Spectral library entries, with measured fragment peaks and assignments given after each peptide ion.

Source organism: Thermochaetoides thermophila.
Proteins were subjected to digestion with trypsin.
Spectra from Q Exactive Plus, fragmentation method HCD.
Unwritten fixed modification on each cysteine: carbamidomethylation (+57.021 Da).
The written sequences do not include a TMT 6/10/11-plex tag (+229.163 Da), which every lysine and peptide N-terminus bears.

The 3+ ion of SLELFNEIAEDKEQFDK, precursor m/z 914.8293
101.647 9
101.684 8
101.721 8
173.467 100
230.169 50 tag ion
317.201 11 b1
376.275 47 y1
397.886 7
397.914 9
430.284 8 b2
559.328 27 b3
626.868 41 y6 2+
672.414 21 b4
684.381 16 y7 2+
749.399 9 y4-NH3
766.427 11 y4
784.422 16 y9 2+
819.479 19 b5
840.964 10 y10 2+
895.463 8 y5
908.830 9 precursor-H2O 3+
909.154 30 precursor-NH3 3+
962.501 11 y12 2+
989.034 10 b13 2+
1036.041 9 y13 2+
1036.538 15 y13 2+ 13C
1053.056 12 b14 2+
1062.564 20 b7
1092.580 14 y14 2+
1157.104 9 y15 2+
1175.645 10 b8
1184.103 24 b16 2+
1193.110 9
1213.635 12 y16 2+
1257.152 12
1284.176 12
1292.671 12
1293.180 64
1490.748 13 b11
1929.601 9
Certainty: firm

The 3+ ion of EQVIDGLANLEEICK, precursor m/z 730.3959
120.080 20
136.075 21
159.091 10
173.466 23
213.086 12
230.169 34 tag ion
248.180 11
296.123 14
314.133 15
359.212 14 b1
376.274 52 y1
472.295 12
473.327 100
487.270 13 b2
490.318 11
526.796 22
536.305 66 y2
586.338 22 b3
586.413 12
634.338 28
641.862 15
649.389 30 y3
699.422 15 b4
701.438 11
705.273 11
706.275 13
778.431 29 y4
797.401 48
798.404 57
814.448 16 b5
830.480 10
859.445 16
859.949 20
871.470 64 b6
896.470 46
897.473 61
907.473 28 y5
984.555 25 b7
1055.591 19 b8
1169.635 17 b9
Certainty: firm

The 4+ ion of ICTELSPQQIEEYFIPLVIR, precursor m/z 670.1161
120.080 26 imm. F
136.075 16 imm. Y
173.463 15
173.472 12
175.118 5 y1
183.148 5 int(IP-CO)
211.143 6 int(IP)
226.118 10 int(PQ)
248.180 4
263.138 17
299.207 19 y5 2+
310.211 5 int(PLV)
354.177 15 int(PQQ)
376.275 9
387.270 9 y3
467.256 4
473.326 5
500.353 7 y4
596.303 6 int(PQQIE)
597.406 100 y5
604.332 8 b3
643.833 4
644.333 5
700.374 7
710.489 10 y6
725.346 10 int(PQQIEE)
733.373 38 b4
846.457 23 b5
857.560 15 y7
888.404 4
915.475 9 b6-H2O
933.489 53 b6
946.519 8
1020.621 8 y8
1059.605 11
1149.659 5 y9
1158.603 10 b8
1278.707 6 y10
1286.660 6 b9
1391.785 4 y11
Certainty: firm

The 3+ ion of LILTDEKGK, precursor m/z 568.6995
110.071 6
173.466 8
175.118 10
185.128 9
230.169 35 tag ion
248.180 15
294.217 5
329.238 5
343.253 11 b1
350.759 7
376.275 16 y1
395.780 8 y3 2+
407.300 11
456.337 7 b2
460.301 23 y4 2+
464.312 5
464.814 38
493.326 10
505.318 6
535.870 9
549.866 9
554.025 8
560.835 7
562.696 7 precursor-H2O 3+
606.365 14
624.880 9 y7 2+
669.346 5
681.423 12 y8 2+
737.966 16
764.976 6
765.478 9
773.484 23
773.984 93
774.485 100
776.472 27
785.496 16 b5
808.393 6
891.500 11
924.458 10
1389.827 6
Certainty: firm

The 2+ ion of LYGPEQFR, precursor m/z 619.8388
110.071 9
120.080 15 imm. F
158.092 13 y1-NH3
173.461 7
173.471 21
175.118 34 y1
230.169 59 tag ion
305.160 16 y2-NH3
307.653 7
315.258 32 a1
343.253 45 b1
395.220 8
450.244 22 y3
477.241 16
478.322 6 a2
506.316 25 b2
563.337 46 b3
598.825 9
611.331 7 precursor-NH3 2+
614.298 19
673.371 34
676.341 12 y5
733.361 33 y6
761.437 14 a5
786.453 22
789.432 55 b5
842.409 7
885.520 6
889.502 8
896.424 84 y7
917.491 49 b6
971.449 14
1009.507 29
1014.565 7
1036.562 8 a7
1064.550 17 b7
1066.527 8
1080.546 37
1081.543 100
1084.551 91
Certainty: firm